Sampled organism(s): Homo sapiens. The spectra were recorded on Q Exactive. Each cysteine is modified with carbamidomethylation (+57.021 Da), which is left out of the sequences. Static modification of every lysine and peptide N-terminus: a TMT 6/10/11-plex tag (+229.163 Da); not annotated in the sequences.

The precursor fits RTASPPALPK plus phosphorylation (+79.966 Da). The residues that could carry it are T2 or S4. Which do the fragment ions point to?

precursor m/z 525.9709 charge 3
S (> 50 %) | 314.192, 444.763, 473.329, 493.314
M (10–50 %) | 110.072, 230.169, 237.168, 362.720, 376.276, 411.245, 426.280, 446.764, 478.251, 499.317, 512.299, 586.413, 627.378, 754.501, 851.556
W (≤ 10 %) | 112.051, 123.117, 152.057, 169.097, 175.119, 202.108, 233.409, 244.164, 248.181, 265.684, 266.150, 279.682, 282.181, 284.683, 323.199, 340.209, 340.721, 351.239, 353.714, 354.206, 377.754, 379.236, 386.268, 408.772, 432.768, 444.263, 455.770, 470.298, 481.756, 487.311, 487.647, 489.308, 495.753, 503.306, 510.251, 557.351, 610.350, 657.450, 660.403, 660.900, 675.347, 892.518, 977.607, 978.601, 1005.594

Result: site S4, RTAS[Phospho]PPALPK. On the basis of b2^2 at 244.164 and b3^2 at 279.682, the site that fits is S4, not T2.

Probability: 99%
Labelled peaks:
473.329,y2
314.192,b4-98^2
493.314,parent-98^3
627.378,b4-98
230.169,intact tag
426.280,y6^2
237.168,y2^2
446.764,b7-98^2
376.276,y1
851.556,y6
754.501,y5
362.720,b5-98^2
586.413,y3
411.245,b6-98^2
503.306,b8-98^2
279.682,b3^2
657.450,y4
169.097,internal PA
379.236,internal PPAL
892.518,b7-98
377.754,y5^2
244.164,b2^2
282.181,internal PAL
266.150,internal PPA
495.753,b7^2
386.268,b1